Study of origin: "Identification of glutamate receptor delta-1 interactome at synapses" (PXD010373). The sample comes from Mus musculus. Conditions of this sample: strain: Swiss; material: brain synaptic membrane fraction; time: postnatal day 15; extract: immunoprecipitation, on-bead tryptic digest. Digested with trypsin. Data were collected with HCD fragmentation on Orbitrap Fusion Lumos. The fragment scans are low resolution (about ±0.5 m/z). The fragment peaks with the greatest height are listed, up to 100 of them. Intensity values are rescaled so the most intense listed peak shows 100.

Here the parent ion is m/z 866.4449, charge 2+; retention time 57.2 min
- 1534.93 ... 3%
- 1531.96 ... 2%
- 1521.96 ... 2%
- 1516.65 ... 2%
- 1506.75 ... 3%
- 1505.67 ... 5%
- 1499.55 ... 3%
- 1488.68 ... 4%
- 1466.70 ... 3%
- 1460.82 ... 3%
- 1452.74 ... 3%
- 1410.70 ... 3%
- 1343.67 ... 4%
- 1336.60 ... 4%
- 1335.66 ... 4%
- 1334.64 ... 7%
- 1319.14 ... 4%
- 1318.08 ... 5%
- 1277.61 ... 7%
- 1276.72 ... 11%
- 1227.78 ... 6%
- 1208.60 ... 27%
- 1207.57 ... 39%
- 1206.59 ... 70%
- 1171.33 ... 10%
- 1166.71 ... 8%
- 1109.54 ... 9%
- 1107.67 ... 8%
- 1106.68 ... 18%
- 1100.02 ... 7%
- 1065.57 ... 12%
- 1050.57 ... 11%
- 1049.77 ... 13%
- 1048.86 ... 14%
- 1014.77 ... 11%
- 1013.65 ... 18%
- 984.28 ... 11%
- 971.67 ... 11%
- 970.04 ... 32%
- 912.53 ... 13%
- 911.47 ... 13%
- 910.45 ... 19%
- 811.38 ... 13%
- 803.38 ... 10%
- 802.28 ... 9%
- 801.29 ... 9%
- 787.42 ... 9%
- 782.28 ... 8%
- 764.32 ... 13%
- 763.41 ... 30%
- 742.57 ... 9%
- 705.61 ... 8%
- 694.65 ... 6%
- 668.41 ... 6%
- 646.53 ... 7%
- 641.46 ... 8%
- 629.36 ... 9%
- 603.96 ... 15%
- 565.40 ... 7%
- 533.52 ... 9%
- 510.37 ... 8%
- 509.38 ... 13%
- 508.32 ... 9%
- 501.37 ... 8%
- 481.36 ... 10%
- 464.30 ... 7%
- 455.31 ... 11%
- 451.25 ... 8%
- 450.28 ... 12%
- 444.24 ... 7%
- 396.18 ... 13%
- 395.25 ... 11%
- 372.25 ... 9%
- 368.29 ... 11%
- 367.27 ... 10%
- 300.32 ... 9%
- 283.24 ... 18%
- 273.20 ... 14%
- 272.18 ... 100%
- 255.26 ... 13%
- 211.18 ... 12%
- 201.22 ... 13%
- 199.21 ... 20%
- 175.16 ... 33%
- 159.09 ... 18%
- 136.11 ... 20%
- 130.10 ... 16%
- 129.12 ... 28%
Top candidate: LLGNGAPAQFPTDFQR [99%]
Modified residues: none
Formula: C78H118N22O23
Calculated monoisotopic mass: 1730.8740 Da
Precursor error: +0.7 ppm
Share of listed intensity explained: 31%
Bond coverage: 11 of 15
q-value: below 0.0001
Protein match: Microtubule-actin cross-linking factor 1, isoforms 6/7 (Macf1, Q69ZZ9)
Neutral mass: 1730.875 Da
Order not fixed by the main ion series: G3-N4, P11-T12, F14-Q15
Matched peaks:
* 175.16 = y1
* 199.21 = a2
* 450.28 = y3
* 455.31 = b5
* 508.32 = b6-H2O
* 509.38 = b6-NH3
* 565.40 = y4
* 603.96 = y10++
* 694.65 = b8
* 763.41 = y6
* 764.32 = y6 M+1
* 910.45 = y7
* 911.47 = y7 M+1
* 1109.54 = y9
* 1206.59 = y10
* 1207.57 = y10 M+1
* 1334.64 = y12
* 1335.66 = y12 M+1
* 1488.68 = y14-NH3
* 1505.67 = y14
* 1506.75 = y14 M+1